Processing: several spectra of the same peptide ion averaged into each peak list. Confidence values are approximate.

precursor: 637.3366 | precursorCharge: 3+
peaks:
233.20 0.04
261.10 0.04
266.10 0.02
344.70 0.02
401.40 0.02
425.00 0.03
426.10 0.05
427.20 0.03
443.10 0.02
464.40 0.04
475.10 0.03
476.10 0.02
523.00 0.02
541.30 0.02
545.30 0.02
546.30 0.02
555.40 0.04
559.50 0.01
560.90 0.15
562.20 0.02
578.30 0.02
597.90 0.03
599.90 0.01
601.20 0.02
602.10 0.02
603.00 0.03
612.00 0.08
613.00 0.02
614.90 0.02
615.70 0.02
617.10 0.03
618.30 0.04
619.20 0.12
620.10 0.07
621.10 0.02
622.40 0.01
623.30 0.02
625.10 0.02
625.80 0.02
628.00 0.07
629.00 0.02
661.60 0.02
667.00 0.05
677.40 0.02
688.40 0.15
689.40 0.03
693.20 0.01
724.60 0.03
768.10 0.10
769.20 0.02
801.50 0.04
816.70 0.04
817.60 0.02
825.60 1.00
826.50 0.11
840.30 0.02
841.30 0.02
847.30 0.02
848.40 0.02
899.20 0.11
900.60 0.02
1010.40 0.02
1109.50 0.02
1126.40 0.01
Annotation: y14^2 at 825.60; y6 at 688.40; y15^2 at 899.20; b10^2 at 612.00; y11^2 at 667.00; b9^2 at 555.40; a2 at 233.20; y7 at 801.50; b2 at 261.10; y6 M+1 at 689.40; b9 at 1109.50; y6^2 at 344.70; b5 at 578.30
Matches:
#1 LFVDCRDLFLANSIQR - near certain, 98%
Modifications: none
Chemical formula: C85H136N24O24S
Protein match: Atypical kinase COQ8A, mitochondrial (Coq8a, Q5BJQ0)
Residues: 146-161
Organism: Rattus norvegicus
Residues whose order the peaks leave open: V3-C5, R6-F9, A11-R16

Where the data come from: Species: Rattus norvegicus. MS2 fragmentation method: CID. Fragment masses are of low resolution, good to about 0.5 m/z.